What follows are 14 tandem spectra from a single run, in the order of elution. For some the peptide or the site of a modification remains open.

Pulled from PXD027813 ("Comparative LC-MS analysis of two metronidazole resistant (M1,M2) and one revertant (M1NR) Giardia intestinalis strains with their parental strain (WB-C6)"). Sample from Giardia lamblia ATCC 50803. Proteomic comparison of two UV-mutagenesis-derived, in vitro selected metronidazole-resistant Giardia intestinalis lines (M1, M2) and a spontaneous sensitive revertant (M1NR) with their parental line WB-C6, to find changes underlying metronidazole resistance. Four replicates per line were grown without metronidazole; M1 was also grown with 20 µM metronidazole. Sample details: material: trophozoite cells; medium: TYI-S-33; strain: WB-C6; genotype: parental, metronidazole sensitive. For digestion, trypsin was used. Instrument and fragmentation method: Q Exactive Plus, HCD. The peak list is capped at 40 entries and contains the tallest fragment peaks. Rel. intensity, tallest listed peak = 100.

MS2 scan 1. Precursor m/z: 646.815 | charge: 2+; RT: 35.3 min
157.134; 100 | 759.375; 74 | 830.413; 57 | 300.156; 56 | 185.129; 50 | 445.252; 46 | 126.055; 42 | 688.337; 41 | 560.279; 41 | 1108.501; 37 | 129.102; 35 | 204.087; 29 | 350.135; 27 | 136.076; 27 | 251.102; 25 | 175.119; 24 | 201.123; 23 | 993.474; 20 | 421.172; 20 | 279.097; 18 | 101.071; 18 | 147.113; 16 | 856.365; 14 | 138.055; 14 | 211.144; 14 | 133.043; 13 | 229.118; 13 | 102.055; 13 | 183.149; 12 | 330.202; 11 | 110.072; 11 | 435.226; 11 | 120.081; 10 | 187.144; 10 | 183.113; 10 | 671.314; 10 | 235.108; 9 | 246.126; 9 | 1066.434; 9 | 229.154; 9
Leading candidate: AIDYAAQN(deam)GNVR, high, 99%
From protein: Kinase, NEK (GL50803_0015411, A8BH24)
Location: 578-589
What each peak is:
157.134; 100 "a2" | 759.375; 74 "y7" | 830.413; 57 "y8" | 300.156; 56 "b3" | 185.129; 50 "b2" | 445.252; 46 "y4" | 126.055; 42 "?" | 688.337; 41 "y6" | 560.279; 41 "y5" | 1108.501; 37 "y10" | 129.102; 35 "?" | 204.087; 29 "?" | 350.135; 27 "int DYA" | 136.076; 27 "Imm-Y" | 251.102; 25 "int DY-CO" | 175.119; 24 "y1" | 201.123; 23 "int ID-CO" | 993.474; 20 "y9" | 421.172; 20 "int DYAA" | 279.097; 18 "int DY" | 101.071; 18 "Imm-Q" | 147.113; 16 "?" | 856.365; 14 "?" | 138.055; 14 "?" | 211.144; 14 "?" | 133.043; 13 "?" | 229.118; 13 "int ID" | 102.055; 13 "?" | 183.149; 12 "?" | 330.202; 11 "?" | 110.072; 11 "?" | 435.226; 11 "?" | 120.081; 10 "?" | 187.144; 10 "?" | 183.113; 10 "?" | 671.314; 10 "y6-NH3" | 235.108; 9 "int YA" | 246.126; 9 "?" | 1066.434; 9 "?" | 229.154; 9 "?"

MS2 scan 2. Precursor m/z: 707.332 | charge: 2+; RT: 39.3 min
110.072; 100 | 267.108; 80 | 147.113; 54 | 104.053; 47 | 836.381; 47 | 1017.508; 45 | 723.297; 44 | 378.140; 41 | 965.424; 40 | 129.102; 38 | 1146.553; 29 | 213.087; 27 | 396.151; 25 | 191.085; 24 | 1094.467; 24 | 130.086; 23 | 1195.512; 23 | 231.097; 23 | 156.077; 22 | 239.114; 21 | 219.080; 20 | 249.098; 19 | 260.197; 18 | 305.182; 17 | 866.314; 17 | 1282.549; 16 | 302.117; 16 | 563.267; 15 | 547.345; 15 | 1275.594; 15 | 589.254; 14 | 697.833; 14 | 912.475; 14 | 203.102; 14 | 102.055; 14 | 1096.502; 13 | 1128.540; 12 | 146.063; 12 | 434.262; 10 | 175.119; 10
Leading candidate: HEEPEEDISSLK picked at isotope +1, high, 99%
From protein: Coiled-coil protein (GL50803_00113677, A0A644F1V6)
Location: 1024-1035
What each peak is:
110.072; 100 "Imm-H" | 267.108; 80 "b2" | 147.113; 54 "y1" | 104.053; 47 "?" | 836.381; 47 "?" | 1017.508; 45 "y9" | 723.297; 44 "?" | 378.140; 41 "b3-H2O" | 965.424; 40 "?" | 129.102; 38 "y1-H2O" | 1146.553; 29 "y10" | 213.087; 27 "?" | 396.151; 25 "b3" | 191.085; 24 "?" | 1094.467; 24 "?" | 130.086; 23 "y1-NH3" | 1195.512; 23 "?" | 231.097; 23 "?" | 156.077; 22 "?" | 239.114; 21 "a2" | 219.080; 20 "?" | 249.098; 19 "b2-H2O" | 260.197; 18 "y2" | 305.182; 17 "?" | 866.314; 17 "b7" | 1282.549; 16 "?" | 302.117; 16 "?" | 563.267; 15 "?" | 547.345; 15 "y5" | 1275.594; 15 "y11" | 589.254; 14 "?" | 697.833; 14 "?" | 912.475; 14 "?" | 203.102; 14 "?" | 102.055; 14 "Imm-E" | 1096.502; 13 "?" | 1128.540; 12 "y10-H2O" | 146.063; 12 "?" | 434.262; 10 "y4" | 175.119; 10 "?"

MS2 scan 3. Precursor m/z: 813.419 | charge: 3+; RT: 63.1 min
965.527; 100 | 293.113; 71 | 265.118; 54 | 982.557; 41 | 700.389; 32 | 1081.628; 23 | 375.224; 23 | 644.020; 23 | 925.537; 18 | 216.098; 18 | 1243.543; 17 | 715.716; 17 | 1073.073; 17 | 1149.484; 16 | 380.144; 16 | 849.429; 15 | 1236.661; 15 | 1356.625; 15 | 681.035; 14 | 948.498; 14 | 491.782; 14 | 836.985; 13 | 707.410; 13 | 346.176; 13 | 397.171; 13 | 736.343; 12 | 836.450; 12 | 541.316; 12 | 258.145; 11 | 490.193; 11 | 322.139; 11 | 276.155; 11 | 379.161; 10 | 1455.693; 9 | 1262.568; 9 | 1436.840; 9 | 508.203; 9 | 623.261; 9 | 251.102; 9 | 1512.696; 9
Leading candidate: YESQPC(cam)HVELIVGPKPLDVEK picked at isotope +1, high, 99%
From protein: Ribosomal protein L17 (GL50803_0098056, A8BE76)
Location: 139-159
What each peak is:
965.527; 100 "y17^2" | 293.113; 71 "b2" | 265.118; 54 "a2" | 982.557; 41 "y9" | 700.389; 32 "y6" | 1081.628; 23 "y10" | 375.224; 23 "y3" | 644.020; 23 "?" | 925.537; 18 "y8" | 216.098; 18 "int SQ" | 1243.543; 17 "b10" | 715.716; 17 "y19^3" | 1073.073; 17 "y19^2" | 1149.484; 16 "?" | 380.144; 16 "b3" | 849.429; 15 "?" | 1236.661; 15 "?" | 1356.625; 15 "b11" | 681.035; 14 "?" | 948.498; 14 "?" | 491.782; 14 "y9^2" | 836.985; 13 "y15^2" | 707.410; 13 "?" | 346.176; 13 "?" | 397.171; 13 "?" | 736.343; 12 "int PC(cam)HVEL" | 836.450; 12 "?" | 541.316; 12 "y10^2" | 258.145; 11 "y2-H2O" | 490.193; 11 "b4-H2O" | 322.139; 11 "?" | 276.155; 11 "y2" | 379.161; 10 "?" | 1455.693; 9 "b12" | 1262.568; 9 "?" | 1436.840; 9 "y13" | 508.203; 9 "b4" | 623.261; 9 "int PC(cam)HVE" | 251.102; 9 "?" | 1512.696; 9 "?"

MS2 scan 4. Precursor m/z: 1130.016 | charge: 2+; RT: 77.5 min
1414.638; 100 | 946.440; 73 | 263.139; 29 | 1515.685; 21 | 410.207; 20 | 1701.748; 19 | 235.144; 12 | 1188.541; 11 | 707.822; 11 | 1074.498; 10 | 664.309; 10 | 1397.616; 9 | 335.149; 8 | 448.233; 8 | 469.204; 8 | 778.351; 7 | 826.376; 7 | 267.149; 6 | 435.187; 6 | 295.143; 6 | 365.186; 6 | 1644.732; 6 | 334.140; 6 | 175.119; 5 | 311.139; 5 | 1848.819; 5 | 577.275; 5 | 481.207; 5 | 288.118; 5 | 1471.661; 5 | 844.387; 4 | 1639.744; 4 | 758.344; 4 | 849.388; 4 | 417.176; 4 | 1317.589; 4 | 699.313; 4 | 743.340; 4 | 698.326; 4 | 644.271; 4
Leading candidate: VYFFGETPENQPANSELC(cam)R picked at isotope +1, high, 99%
What each peak is:
1414.638; 100 "y12" | 946.440; 73 "y8" | 263.139; 29 "b2" | 1515.685; 21 "y13" | 410.207; 20 "b3" | 1701.748; 19 "y15" | 235.144; 12 "a2" | 1188.541; 11 "y10" | 707.822; 11 "y12^2" | 1074.498; 10 "y9" | 664.309; 10 "y5" | 1397.616; 9 "y12-NH3" | 335.149; 8 "y2" | 448.233; 8 "y3" | 469.204; 8 "int PENQ" | 778.351; 7 "y6" | 826.376; 7 "b7-H2O" | 267.149; 6 "int FF-CO" | 435.187; 6 "int FGET" | 295.143; 6 "int FF" | 365.186; 6 "?" | 1644.732; 6 "y14" | 334.140; 6 "int FGE" | 175.119; 5 "y1" | 311.139; 5 "int YF" | 1848.819; 5 "y16" | 577.275; 5 "y4" | 481.207; 5 "int FFGE" | 288.118; 5 "int GET" | 1471.661; 5 "?" | 844.387; 4 "b7" | 1639.744; 4 "?" | 758.344; 4 "y13^2" | 849.388; 4 "y7" | 417.176; 4 "?" | 1317.589; 4 "y11" | 699.313; 4 "y12-NH3^2" | 743.340; 4 "b6" | 698.326; 4 "?" | 644.271; 4 "?"

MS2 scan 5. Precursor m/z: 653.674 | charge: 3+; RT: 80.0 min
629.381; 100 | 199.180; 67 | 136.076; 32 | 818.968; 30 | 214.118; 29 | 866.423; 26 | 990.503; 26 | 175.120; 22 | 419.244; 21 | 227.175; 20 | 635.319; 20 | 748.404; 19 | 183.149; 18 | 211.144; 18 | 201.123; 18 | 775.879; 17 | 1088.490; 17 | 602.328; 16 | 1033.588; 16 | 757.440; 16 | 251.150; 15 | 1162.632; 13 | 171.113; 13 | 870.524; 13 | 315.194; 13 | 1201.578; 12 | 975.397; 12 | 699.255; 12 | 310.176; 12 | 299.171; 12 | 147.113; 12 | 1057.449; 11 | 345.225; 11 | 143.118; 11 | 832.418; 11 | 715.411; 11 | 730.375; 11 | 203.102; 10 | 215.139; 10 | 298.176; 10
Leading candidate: LLDSTEHEYLQPILMR picked at isotope +1, high, 99%
From protein: Uncharacterized protein (GL50803_004266, A8BUI2)
Location: 936-951
What each peak is:
629.381; 100 "y5" | 199.180; 67 "a2" | 136.076; 32 "Imm-Y" | 818.968; 30 "?" | 214.118; 29 "?" | 866.423; 26 "y14^2" | 990.503; 26 "?" | 175.120; 22 "y1" | 419.244; 21 "y3" | 227.175; 20 "b2" | 635.319; 20 "?" | 748.404; 19 "?" | 183.149; 18 "int PI-CO" | 211.144; 18 "int PI" | 201.123; 18 "?" | 775.879; 17 "?" | 1088.490; 17 "b9" | 602.328; 16 "?" | 1033.588; 16 "y8" | 757.440; 16 "y6" | 251.150; 15 "?" | 1162.632; 13 "y9" | 171.113; 13 "?" | 870.524; 13 "y7" | 315.194; 13 "y5^2" | 1201.578; 12 "b10" | 975.397; 12 "?" | 699.255; 12 "?" | 310.176; 12 "?" | 299.171; 12 "?" | 147.113; 12 "?" | 1057.449; 11 "?" | 345.225; 11 "?" | 143.118; 11 "?" | 832.418; 11 "?" | 715.411; 11 "?" | 730.375; 11 "?" | 203.102; 10 "?" | 215.139; 10 "?" | 298.176; 10 "?"

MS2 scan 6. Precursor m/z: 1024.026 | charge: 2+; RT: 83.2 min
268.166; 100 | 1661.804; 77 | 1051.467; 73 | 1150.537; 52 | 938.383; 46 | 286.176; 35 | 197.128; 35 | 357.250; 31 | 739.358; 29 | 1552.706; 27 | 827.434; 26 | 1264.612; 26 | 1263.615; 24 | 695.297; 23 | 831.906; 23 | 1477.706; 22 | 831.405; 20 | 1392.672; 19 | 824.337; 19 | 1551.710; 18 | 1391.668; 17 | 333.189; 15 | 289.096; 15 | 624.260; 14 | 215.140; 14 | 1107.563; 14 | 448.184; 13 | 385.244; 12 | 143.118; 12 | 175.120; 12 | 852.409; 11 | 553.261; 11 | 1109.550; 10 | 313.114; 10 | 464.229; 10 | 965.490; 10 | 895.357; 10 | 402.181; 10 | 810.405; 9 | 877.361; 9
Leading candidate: LTAVPSPTGDAALLADYENK picked at isotope +1, fairly high, 90%
What each peak is:
268.166; 100 "b3-H2O" | 1661.804; 77 "y16" | 1051.467; 73 "?" | 1150.537; 52 "?" | 938.383; 46 "?" | 286.176; 35 "b3" | 197.128; 35 "b2-H2O" | 357.250; 31 "a4" | 739.358; 29 "y14^2" | 1552.706; 27 "?" | 827.434; 26 "?" | 1264.612; 26 "?" | 1263.615; 24 "?" | 695.297; 23 "?" | 831.906; 23 "y16^2 M+1" | 1477.706; 22 "y14" | 831.405; 20 "y16^2" | 1392.672; 19 "?" | 824.337; 19 "?" | 1551.710; 18 "?" | 1391.668; 17 "?" | 333.189; 15 "?" | 289.096; 15 "?" | 624.260; 14 "?" | 215.140; 14 "b2" | 1107.563; 14 "y10" | 448.184; 13 "?" | 385.244; 12 "b4" | 143.118; 12 "?" | 175.120; 12 "?" | 852.409; 11 "y7" | 553.261; 11 "y4" | 1109.550; 10 "?" | 313.114; 10 "?" | 464.229; 10 "?" | 965.490; 10 "y8" | 895.357; 10 "?" | 402.181; 10 "?" | 810.405; 9 "?" | 877.361; 9 "?"

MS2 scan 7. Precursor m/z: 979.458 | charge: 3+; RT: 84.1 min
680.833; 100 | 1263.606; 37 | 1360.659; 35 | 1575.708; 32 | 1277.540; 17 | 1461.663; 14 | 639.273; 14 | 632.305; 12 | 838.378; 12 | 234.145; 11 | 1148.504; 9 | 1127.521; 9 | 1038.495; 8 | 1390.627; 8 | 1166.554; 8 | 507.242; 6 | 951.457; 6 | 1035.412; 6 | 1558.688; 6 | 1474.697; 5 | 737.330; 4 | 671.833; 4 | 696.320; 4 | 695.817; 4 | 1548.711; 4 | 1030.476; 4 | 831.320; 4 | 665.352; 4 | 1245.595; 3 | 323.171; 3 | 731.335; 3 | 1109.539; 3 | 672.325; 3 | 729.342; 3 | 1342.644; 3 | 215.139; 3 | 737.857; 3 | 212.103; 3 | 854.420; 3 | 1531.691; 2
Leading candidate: AGFDDTSHFGIELANPPGASITTETGDSK picked at isotope +1, high, 99%
What each peak is:
680.833; 100 "y14^2" | 1263.606; 37 "y13" | 1360.659; 35 "y14" | 1575.708; 32 "b15" | 1277.540; 17 "b12" | 1461.663; 14 "b14" | 639.273; 14 "b12^2" | 632.305; 12 "y13^2" | 838.378; 12 "y8" | 234.145; 11 "y2" | 1148.504; 9 "b11" | 1127.521; 9 "?" | 1038.495; 8 "y10" | 1390.627; 8 "b13" | 1166.554; 8 "y12" | 507.242; 6 "y5" | 951.457; 6 "y9" | 1035.412; 6 "b10" | 1558.688; 6 "b15-NH3" | 1474.697; 5 "y15" | 737.330; 4 "y7" | 671.833; 4 "y14-H2O^2" | 696.320; 4 "b13^2 M+1" | 695.817; 4 "b13^2" | 1548.711; 4 "?" | 1030.476; 4 "?" | 831.320; 4 "b8" | 665.352; 4 "?" | 1245.595; 3 "y13-H2O" | 323.171; 3 "int PPGA" | 731.335; 3 "b14^2" | 1109.539; 3 "y11" | 672.325; 3 "y14-NH3^2" | 729.342; 3 "y15-NH3^2" | 1342.644; 3 "y14-H2O" | 215.139; 3 "int IT" | 737.857; 3 "y15^2" | 212.103; 3 "int NP" | 854.420; 3 "?" | 1531.691; 2 "?"

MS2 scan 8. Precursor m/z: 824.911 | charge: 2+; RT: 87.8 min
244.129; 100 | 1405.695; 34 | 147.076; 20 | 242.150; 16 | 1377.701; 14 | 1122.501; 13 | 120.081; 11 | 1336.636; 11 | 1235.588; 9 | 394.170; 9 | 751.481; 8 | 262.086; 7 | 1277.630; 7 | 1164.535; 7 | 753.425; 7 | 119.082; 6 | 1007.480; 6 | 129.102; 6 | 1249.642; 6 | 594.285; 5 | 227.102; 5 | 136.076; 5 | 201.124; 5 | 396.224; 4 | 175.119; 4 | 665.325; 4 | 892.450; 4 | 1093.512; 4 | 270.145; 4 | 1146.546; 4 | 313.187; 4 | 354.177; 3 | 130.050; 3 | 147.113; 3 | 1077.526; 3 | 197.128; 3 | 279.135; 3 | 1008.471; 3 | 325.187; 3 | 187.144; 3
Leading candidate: no reliable match

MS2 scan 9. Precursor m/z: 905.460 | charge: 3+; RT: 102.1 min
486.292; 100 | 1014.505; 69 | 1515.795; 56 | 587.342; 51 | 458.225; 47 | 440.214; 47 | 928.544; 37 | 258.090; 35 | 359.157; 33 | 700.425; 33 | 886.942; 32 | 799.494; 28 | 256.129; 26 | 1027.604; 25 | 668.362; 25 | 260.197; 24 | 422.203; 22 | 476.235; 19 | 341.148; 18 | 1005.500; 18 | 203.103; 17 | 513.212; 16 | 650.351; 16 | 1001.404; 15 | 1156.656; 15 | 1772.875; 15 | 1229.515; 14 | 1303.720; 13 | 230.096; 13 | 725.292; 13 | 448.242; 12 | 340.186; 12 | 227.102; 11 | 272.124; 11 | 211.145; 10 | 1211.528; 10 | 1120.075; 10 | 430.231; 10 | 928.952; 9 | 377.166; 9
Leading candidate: TTSSVPIPGTPC(cam)PDFEVEVLTPELK picked at isotope +1, high, 99%
From protein: Peroxiredoxin 1 (GL50803_0015383, A8BU80)
Location: 44-68
What each peak is:
486.292; 100 "y4" | 1014.505; 69 "y18^2" | 1515.795; 56 "y13" | 587.342; 51 "y5" | 458.225; 47 "b5-H2O" | 440.214; 47 "?" | 928.544; 37 "y8" | 258.090; 35 "int PC(cam)" | 359.157; 33 "b4-H2O" | 700.425; 33 "y6" | 886.942; 32 "y15^2" | 799.494; 28 "y7" | 256.129; 26 "int PGT" | 1027.604; 25 "y9" | 668.362; 25 "b7-H2O" | 260.197; 24 "y2" | 422.203; 22 "?" | 476.235; 19 "b5" | 341.148; 18 "?" | 1005.500; 18 "y18-H2O^2" | 203.103; 17 "b2" | 513.212; 16 "int PGTPC(cam)" | 650.351; 16 "?" | 1001.404; 15 "?" | 1156.656; 15 "y10" | 1772.875; 15 "y15" | 1229.515; 14 "?" | 1303.720; 13 "y11" | 230.096; 13 "int PC(cam)-CO" | 725.292; 13 "?" | 448.242; 12 "a5" | 340.186; 12 "int PEL" | 227.102; 11 "int PE" | 272.124; 11 "b3-H2O" | 211.145; 10 "int PI" | 1211.528; 10 "?" | 1120.075; 10 "?" | 430.231; 10 "?" | 928.952; 9 "y16-NH3^2" | 377.166; 9 "b4"

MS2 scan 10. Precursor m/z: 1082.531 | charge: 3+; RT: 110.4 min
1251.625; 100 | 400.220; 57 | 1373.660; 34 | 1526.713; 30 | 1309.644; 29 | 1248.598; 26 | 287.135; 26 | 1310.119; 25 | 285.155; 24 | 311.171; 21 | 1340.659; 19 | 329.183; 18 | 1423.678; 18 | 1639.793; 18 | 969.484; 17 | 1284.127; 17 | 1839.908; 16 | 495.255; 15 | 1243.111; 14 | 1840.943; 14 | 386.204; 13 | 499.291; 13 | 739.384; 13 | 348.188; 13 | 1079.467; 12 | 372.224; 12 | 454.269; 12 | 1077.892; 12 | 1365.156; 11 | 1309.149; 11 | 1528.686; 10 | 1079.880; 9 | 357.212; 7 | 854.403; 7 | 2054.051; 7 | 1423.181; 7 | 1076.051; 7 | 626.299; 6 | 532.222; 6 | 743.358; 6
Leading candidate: LTNAVEDPGYMTLSLISENKVDDLMFNSK picked at isotope +1, high, 99%
From protein: Giardin subunit gamma (P38413)
Location: 31-59
What each peak is:
1251.625; 100 "y22^2" | 400.220; 57 "b4" | 1373.660; 34 "y24^2" | 1526.713; 30 "y13" | 1309.644; 29 "y23^2 M+1" | 1248.598; 26 "?" | 287.135; 26 "int TNA" | 1310.119; 25 "?" | 285.155; 24 "int NAV" | 311.171; 21 "b3-H2O" | 1340.659; 19 "?" | 329.183; 18 "b3" | 1423.678; 18 "y25^2 M+1" | 1639.793; 18 "y14" | 969.484; 17 "?" | 1284.127; 17 "?" | 1839.908; 16 "y16" | 495.255; 15 "y4" | 1243.111; 14 "y22-NH3^2" | 1840.943; 14 "?" | 386.204; 13 "int TNAV" | 499.291; 13 "b5" | 739.384; 13 "y6" | 348.188; 13 "y3" | 1079.467; 12 "?" | 372.224; 12 "a4" | 454.269; 12 "?" | 1077.892; 12 "?" | 1365.156; 11 "y24-NH3^2" | 1309.149; 11 "y23^2" | 1528.686; 10 "?" | 1079.880; 9 "?" | 357.212; 7 "?" | 854.403; 7 "y7" | 2054.051; 7 "y18" | 1423.181; 7 "y25^2" | 1076.051; 7 "?" | 626.299; 6 "y5" | 532.222; 6 "?" | 743.358; 6 "b7"

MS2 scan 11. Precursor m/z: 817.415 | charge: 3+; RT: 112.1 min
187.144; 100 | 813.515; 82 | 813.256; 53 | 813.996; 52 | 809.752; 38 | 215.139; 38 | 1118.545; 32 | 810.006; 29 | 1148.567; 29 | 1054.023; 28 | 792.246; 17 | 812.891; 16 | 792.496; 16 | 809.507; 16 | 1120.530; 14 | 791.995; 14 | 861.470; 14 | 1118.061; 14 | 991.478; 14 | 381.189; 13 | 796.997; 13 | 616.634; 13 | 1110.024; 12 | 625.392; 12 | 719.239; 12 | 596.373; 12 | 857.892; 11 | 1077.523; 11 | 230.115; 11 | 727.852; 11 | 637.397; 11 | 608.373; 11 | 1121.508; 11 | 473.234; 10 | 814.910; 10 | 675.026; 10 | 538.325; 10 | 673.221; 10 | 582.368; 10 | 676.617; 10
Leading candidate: TLQTTFRPDVAVEFIEEYYK picked at isotope +1, medium, 70%
What each peak is:
187.144; 100 "a2" | 813.515; 82 "?" | 813.256; 53 "?" | 813.996; 52 "?" | 809.752; 38 "?" | 215.139; 38 "b2" | 1118.545; 32 "?" | 810.006; 29 "?" | 1148.567; 29 "?" | 1054.023; 28 "y17^2" | 792.246; 17 "?" | 812.891; 16 "?" | 792.496; 16 "?" | 809.507; 16 "?" | 1120.530; 14 "y8" | 791.995; 14 "?" | 861.470; 14 "?" | 1118.061; 14 "y18^2" | 991.478; 14 "y7" | 381.189; 13 "?" | 796.997; 13 "?" | 616.634; 13 "?" | 1110.024; 12 "?" | 625.392; 12 "?" | 719.239; 12 "?" | 596.373; 12 "?" | 857.892; 11 "?" | 1077.523; 11 "?" | 230.115; 11 "?" | 727.852; 11 "?" | 637.397; 11 "?" | 608.373; 11 "?" | 1121.508; 11 "?" | 473.234; 10 "y3" | 814.910; 10 "?" | 675.026; 10 "?" | 538.325; 10 "?" | 673.221; 10 "?" | 582.368; 10 "?" | 676.617; 10 "?"

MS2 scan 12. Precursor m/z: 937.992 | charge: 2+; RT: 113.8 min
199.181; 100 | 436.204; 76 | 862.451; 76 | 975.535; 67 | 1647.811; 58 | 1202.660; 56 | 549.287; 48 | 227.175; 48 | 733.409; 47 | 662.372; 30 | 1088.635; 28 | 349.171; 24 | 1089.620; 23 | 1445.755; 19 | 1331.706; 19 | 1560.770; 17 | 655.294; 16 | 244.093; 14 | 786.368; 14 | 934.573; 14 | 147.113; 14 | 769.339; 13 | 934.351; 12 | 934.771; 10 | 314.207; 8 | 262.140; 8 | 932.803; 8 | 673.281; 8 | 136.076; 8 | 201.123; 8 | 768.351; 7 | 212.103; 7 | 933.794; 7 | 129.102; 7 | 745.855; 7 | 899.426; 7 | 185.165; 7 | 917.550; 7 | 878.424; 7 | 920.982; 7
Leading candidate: LLSDNENLLEALLSSDK picked at isotope +1, high, 99%
From protein: Ankyrin repeat protein 1 (GL50803_007268, A8B3N5)
Location: 660-676
What each peak is:
199.181; 100 "a2" | 436.204; 76 "y4" | 862.451; 76 "y8" | 975.535; 67 "y9" | 1647.811; 58 "y15" | 1202.660; 56 "y11" | 549.287; 48 "y5" | 227.175; 48 "b2" | 733.409; 47 "y7" | 662.372; 30 "y6" | 1088.635; 28 "?" | 349.171; 24 "y3" | 1089.620; 23 "?" | 1445.755; 19 "y13" | 1331.706; 19 "y12" | 1560.770; 17 "y14" | 655.294; 16 "b6-NH3" | 244.093; 14 "int NE" | 786.368; 14 "b7" | 934.573; 14 "?" | 147.113; 14 "y1" | 769.339; 13 "b7-NH3" | 934.351; 12 "?" | 934.771; 10 "?" | 314.207; 8 "b3" | 262.140; 8 "y2" | 932.803; 8 "?" | 673.281; 8 "?" | 136.076; 8 "?" | 201.123; 8 "int LS" | 768.351; 7 "b7-H2O" | 212.103; 7 "?" | 933.794; 7 "?" | 129.102; 7 "y1-H2O" | 745.855; 7 "?" | 899.426; 7 "?" | 185.165; 7 "?" | 917.550; 7 "?" | 878.424; 7 "?" | 920.982; 7 "?"

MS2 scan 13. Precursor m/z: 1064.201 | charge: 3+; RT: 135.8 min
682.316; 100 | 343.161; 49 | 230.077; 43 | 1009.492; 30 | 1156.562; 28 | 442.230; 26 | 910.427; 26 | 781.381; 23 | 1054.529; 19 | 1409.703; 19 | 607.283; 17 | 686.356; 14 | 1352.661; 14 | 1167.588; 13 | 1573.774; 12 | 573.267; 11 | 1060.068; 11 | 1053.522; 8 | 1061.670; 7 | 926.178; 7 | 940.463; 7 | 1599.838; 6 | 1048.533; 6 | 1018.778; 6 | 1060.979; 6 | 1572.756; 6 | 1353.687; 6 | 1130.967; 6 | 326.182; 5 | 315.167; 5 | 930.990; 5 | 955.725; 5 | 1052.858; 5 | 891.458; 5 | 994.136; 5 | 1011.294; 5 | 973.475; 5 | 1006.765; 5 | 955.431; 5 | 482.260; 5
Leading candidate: DNIVM(ox)LGDLTLVADEYGPVFVEVPDGSHIG picked at isotope +3, medium, 70% / DNIVMLGDLTLVADEYGP(ox)VFVEVPDGSHIG picked at isotope +3, very low, 20%
Positional isomers that this scan does not fully resolve.
From protein: Methionyl-tRNA synthetase (GL50803_004606, A8BAA4)
Location: 206-235
What each peak is for the leading candidate:
682.316; 100 "y7" | 343.161; 49 "b3" | 230.077; 43 "b2" | 1009.492; 30 "y10" | 1156.562; 28 "y11" | 442.230; 26 "b4" | 910.427; 26 "y9" | 781.381; 23 "y8" | 1054.529; 19 "?" | 1409.703; 19 "y14" | 607.283; 17 "int PDGSHI" | 686.356; 14 "?" | 1352.661; 14 "?" | 1167.588; 13 "?" | 1573.774; 12 "?" | 573.267; 11 "?" | 1060.068; 11 "?" | 1053.522; 8 "?" | 1061.670; 7 "?" | 926.178; 7 "?" | 940.463; 7 "?" | 1599.838; 6 "?" | 1048.533; 6 "?" | 1018.778; 6 "?" | 1060.979; 6 "?" | 1572.756; 6 "y15" | 1353.687; 6 "?" | 1130.967; 6 "?" | 326.182; 5 "y3" | 315.167; 5 "a3" | 930.990; 5 "?" | 955.725; 5 "?" | 1052.858; 5 "?" | 891.458; 5 "?" | 994.136; 5 "?" | 1011.294; 5 "?" | 973.475; 5 "?" | 1006.765; 5 "?" | 955.431; 5 "?" | 482.260; 5 "?"

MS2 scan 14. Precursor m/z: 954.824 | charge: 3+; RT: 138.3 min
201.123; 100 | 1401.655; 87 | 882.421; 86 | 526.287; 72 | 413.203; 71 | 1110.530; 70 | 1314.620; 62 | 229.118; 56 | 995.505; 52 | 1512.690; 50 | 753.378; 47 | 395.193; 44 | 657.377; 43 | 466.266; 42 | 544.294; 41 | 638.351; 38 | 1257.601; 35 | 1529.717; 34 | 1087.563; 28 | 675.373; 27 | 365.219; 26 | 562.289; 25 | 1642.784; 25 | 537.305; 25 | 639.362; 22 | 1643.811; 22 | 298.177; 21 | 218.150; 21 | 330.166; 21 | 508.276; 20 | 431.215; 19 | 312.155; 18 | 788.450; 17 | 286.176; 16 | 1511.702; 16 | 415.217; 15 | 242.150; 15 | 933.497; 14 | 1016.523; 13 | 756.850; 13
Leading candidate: DITTLLFETALIQSGFDIEDTATFAK picked at isotope +2, high, 99%
From protein: Heat shock protein 90 (GL50803_0098054, A0A644F9H9)
Location: 641-666
What each peak is:
201.123; 100 "a2" | 1401.655; 87 "y13" | 882.421; 86 "y8" | 526.287; 72 "b5-H2O" | 413.203; 71 "b4-H2O" | 1110.530; 70 "y10" | 1314.620; 62 "y12" | 229.118; 56 "b2" | 995.505; 52 "y9" | 1512.690; 50 "y14-NH3" | 753.378; 47 "y7" | 395.193; 44 "?" | 657.377; 43 "b6" | 466.266; 42 "y4" | 544.294; 41 "b5" | 638.351; 38 "y6" | 1257.601; 35 "y11" | 1529.717; 34 "y14" | 1087.563; 28 "b10-H2O" | 675.373; 27 "?" | 365.219; 26 "y3" | 562.289; 25 "?" | 1642.784; 25 "y15" | 537.305; 25 "y5" | 639.362; 22 "?" | 1643.811; 22 "?" | 298.177; 21 "?" | 218.150; 21 "y2" | 330.166; 21 "b3" | 508.276; 20 "?" | 431.215; 19 "b4" | 312.155; 18 "b3-H2O" | 788.450; 17 "?" | 286.176; 16 "int TAL" | 1511.702; 16 "y14-H2O" | 415.217; 15 "int ETAL" | 242.150; 15 "int IQ" | 933.497; 14 "b8" | 1016.523; 13 "b9-H2O" | 756.850; 13 "y14-NH3^2"